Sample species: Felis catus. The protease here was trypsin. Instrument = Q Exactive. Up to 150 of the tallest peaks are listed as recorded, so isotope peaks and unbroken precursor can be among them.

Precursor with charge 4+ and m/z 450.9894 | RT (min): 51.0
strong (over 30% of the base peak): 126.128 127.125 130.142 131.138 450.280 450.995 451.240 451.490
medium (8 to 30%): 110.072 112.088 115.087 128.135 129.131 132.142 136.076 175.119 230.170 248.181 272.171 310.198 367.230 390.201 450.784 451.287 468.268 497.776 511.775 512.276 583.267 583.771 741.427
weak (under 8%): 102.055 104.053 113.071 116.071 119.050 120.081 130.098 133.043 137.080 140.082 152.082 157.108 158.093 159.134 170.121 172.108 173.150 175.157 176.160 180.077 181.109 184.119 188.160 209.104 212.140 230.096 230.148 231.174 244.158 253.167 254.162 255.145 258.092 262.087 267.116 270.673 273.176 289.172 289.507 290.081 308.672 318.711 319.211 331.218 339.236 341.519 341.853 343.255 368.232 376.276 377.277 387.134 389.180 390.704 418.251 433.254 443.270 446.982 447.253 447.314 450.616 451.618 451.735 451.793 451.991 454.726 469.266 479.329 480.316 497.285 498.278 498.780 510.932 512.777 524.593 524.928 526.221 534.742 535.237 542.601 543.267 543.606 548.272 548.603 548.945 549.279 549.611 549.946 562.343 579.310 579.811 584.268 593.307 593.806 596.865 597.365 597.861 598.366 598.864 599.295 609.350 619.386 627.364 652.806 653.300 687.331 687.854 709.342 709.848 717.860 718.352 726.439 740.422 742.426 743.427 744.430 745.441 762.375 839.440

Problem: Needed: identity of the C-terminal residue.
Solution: Arginine, symbol R.

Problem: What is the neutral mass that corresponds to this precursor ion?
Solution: 1799.928 Da [(m/z − 1.00728) × 4].

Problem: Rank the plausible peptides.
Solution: [TMT6plex]-HLRPC[Carbamidomethyl]EYMGRPR
Estimated confidence: 99%

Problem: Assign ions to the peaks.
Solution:
- y1+, 175.119
- y2+, 272.171
- y5++, 308.672
- y6++, 390.201
- y7++, 454.726
- y8++, 534.742
- y9++, 583.267
- y9+++, 389.180
- y11++, 717.860
- b1+, 367.230
- b1++, 184.119
- b2+, 480.316
- b3++, 318.711
- b5++, 447.253
- b6++, 511.775
- b6+++, 341.519
- b7++, 593.307
- b9++, 687.331
- y1-H2O+, 157.108
- y1-NH3+, 158.093
- y2-H2O+, 254.162
- y2-NH3+, 255.145
- y4-NH3+, 468.268
- y6-NH3+, 762.375
- y10-NH3++, 652.806
- y11-NH3++, 709.342
- b3-NH3+, 619.386
- b3-NH3++, 310.198
- a1+, 339.236
- int(PC[Carbamidomethyl]-CO), 230.096
- int(PC[Carbamidomethyl]), 258.092
- int(C[Carbamidomethyl]E-CO), 262.087
- int(C[Carbamidomethyl]E), 290.081
- int(PC[Carbamidomethyl]E), 387.134
- immonium E, 102.055
- immonium M, 104.053
- immonium H, 110.072
- immonium R-NH3, 112.088
- immonium C(cam), 133.043
- immonium Y, 136.076
- whole tag, 230.170
- reporter ion, 126.128
- reporter ion, 127.125
- reporter ion, 128.135
- reporter ion, 129.131
- reporter ion, 130.142
- reporter ion, 131.138
- reporter ion 13C, 132.142
- immonium Y 13C, 137.080
- whole tag 13C, 231.174
- y2+ 13C, 273.176
- b3++ 13C, 319.211
- b6+++ 13C, 341.853
- b1+ 13C, 368.232
- y6++ 13C, 390.704
- b6++ 13C, 512.276
- b6++ 13C2, 512.777
- y9++ 13C, 583.771
- y9++ 13C2, 584.268
- b7++ 13C, 593.806
- y11-NH3++ 13C, 709.848

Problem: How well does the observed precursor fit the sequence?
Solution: The m/z should be 450.9882 in theory, so the error is +2.6 ppm.

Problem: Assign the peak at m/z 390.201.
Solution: What appears at m/z 390.201 is y6++, namely the last 6 residues (YMGRPR), charge 2+.

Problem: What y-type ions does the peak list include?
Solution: y1, y2, y5, y6, y7, y8, y9 and y11.

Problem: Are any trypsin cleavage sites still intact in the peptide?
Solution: Zero missed sites.